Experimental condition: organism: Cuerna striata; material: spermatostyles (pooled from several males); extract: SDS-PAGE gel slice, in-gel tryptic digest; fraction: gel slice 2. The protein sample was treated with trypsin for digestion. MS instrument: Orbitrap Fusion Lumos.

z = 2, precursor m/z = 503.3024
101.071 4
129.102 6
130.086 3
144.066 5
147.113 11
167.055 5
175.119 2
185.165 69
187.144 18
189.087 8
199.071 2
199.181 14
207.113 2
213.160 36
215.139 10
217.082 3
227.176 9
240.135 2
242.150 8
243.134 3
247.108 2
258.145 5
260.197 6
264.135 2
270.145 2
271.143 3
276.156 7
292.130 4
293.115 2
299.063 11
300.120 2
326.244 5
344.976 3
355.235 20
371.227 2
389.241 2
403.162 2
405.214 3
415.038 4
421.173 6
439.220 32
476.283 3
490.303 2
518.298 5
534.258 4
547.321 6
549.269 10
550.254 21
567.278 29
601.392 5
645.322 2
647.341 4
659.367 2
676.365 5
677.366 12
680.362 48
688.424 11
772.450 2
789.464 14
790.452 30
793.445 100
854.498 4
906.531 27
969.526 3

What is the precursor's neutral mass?
Using (m/z − 1.00728) × 2, the mass is 1004.590 Da.

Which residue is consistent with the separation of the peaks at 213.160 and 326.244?
Observed difference: 113.084. Matching residue: leucine or isoleucine (L/I). Residue mass: 113.084.

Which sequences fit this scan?
VLLIQYEK, secure, 99%

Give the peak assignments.
immonium Q (101.07), y1-H2O (129.10), y1-NH3 (130.09), y1 (147.11), a2 (185.17), int. LL-CO (199.18), b2 (213.16), int. LL (227.18), int. IQ (242.15), y2-H2O (258.15), int. QY-CO (264.14), y2 (276.16), int. QY (292.13), int. YE (293.12), b3 (326.24), int. LIQ (355.24), int. QYE-H2O (403.16), int. IQY (405.21), int. QYE (421.17), y3 (439.22), int. LIQY (518.30), int. IQYE (534.26), y4-H2O (549.27), y4-NH3 (550.25), y4 (567.28), y5 (680.36), y6 (793.45), y7 (906.53)

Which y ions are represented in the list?
y1, y2, y3, y4, y5, y6 and y7.

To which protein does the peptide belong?
Uncharacterized protein (g.10496, A0A1B6FNT3, Cuerna arida), residues 465 to 472.

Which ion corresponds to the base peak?
Identity of m/z 793.445: y6 - the last 6 residues (LIQYEK), charge 1+.